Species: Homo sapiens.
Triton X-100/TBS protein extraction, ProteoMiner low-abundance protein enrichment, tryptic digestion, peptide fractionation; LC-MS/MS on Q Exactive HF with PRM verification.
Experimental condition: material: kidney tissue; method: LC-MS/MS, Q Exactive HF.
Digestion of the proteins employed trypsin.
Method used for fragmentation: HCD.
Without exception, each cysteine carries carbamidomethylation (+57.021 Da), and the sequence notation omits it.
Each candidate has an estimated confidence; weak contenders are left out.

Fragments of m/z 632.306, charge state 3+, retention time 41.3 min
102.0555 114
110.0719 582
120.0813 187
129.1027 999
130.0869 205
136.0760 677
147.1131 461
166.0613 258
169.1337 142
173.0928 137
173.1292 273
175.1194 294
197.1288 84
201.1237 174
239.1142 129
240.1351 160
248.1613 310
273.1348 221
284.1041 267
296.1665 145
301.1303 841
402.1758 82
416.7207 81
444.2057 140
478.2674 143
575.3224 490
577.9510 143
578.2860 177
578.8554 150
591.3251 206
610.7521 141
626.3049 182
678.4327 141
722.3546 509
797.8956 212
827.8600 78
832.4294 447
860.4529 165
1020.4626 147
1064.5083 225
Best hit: YHTAMSDGSEKIPVMTK, 0.90
Modifications: none
Monoisotopic mass: 1893.8965 Da
Intensity explained: 60%
Backbone bonds with an ion: 7 of 16
Protein match: Unconventional myosin-VIIa (MYO7A, Q13402)
Protein positions: 1057-1073
Organism: Homo sapiens
Annotated peaks: immonium E at 102.0555, immonium H at 110.0719, y1-H2O at 129.1027, y1-NH3 at 130.0869, immonium Y at 136.0760, y1 at 147.1131, int PV-CO at 169.1337, int TA at 173.0928, int PV at 197.1288, int HT at 239.1142, y2 at 248.1613, a2 at 273.1348, b2 at 301.1303, b3 at 402.1758, y4 at 478.2674, y5 at 575.3224, y16 3+ at 577.9510, y16 3+ isotope at 578.2860, precursor-H2O 3+ at 626.3049, y15 2+ at 797.8956